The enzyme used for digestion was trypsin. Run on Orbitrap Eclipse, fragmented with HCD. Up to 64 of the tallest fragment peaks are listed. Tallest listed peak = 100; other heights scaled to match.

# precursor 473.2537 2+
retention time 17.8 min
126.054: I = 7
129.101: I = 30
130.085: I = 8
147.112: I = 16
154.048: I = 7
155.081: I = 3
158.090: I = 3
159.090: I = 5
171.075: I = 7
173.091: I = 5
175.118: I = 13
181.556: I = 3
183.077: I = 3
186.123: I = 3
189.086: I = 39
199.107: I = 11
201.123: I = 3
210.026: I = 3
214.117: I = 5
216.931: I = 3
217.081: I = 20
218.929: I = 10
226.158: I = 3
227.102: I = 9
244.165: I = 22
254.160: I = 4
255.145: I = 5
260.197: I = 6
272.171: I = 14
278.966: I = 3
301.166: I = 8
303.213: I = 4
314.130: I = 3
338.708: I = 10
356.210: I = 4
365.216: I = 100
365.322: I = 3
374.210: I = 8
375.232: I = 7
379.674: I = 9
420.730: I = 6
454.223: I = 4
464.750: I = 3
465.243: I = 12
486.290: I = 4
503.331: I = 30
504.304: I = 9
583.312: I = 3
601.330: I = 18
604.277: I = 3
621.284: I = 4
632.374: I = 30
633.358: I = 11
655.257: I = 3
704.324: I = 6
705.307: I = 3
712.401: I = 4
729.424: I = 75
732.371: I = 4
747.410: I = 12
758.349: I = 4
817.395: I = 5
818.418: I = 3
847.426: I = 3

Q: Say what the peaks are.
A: y1 at 147.11, y2 at 303.21, y4 at 503.33, y5 at 632.37, y6 at 729.42, y6^2+ at 365.22, b2 at 217.08, b3 at 314.13, y1-18 at 129.10, y1-17 at 130.09, y6-17 at 712.40, y6-18^2+ at 356.21, y7-18^2+ at 420.73, a2 at 189.09, EP-28 internal at 199.11, SI internal at 201.12, EP internal at 227.10

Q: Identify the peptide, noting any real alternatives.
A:
1) SEPESIRK 98%

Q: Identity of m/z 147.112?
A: The ion at m/z 147.112 is y1, corresponding to the last residue (K), charge 1+.

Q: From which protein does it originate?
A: Clathrin light chain A (CLTA, P09496), residues 105 to 112.

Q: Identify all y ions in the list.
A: y1, y2, y4, y5 and y6.